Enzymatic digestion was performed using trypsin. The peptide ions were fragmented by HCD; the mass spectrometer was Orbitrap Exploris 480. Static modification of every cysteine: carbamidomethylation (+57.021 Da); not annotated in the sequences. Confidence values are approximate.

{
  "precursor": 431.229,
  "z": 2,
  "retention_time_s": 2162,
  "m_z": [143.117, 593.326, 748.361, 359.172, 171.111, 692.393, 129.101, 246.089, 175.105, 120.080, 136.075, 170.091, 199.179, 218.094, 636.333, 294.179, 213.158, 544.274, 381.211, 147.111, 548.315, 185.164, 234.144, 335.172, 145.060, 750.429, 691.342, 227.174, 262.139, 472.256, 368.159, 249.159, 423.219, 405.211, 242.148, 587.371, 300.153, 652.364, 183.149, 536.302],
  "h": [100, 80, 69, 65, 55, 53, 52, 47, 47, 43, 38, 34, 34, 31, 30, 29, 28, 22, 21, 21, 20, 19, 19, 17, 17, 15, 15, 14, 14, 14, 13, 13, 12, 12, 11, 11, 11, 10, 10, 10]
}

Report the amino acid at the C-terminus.
K, that is, lysine.

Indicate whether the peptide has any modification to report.
None.

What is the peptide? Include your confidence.
  IGFYFSK (confidence 99%)

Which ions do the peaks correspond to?
y1 at 147.111, y2 at 234.144, y3 at 381.211, y4 at 544.274, y5 at 691.342, y6 at 748.361, b2 at 171.111, y1-H2O at 129.101, a2 at 143.117, int GFY at 368.159, imm. F at 120.080, imm. Y at 136.075

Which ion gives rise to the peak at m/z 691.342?
m/z 691.342 is identified as y5, representing the last 5 residues (FYFSK), charge 1+.

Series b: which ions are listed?
b2.

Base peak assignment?
You are looking at a2 at m/z 143.117, which corresponds to the first 2 residues (IG), charge 1+, minus CO.

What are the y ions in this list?
y1, y2, y3, y4, y5 and y6.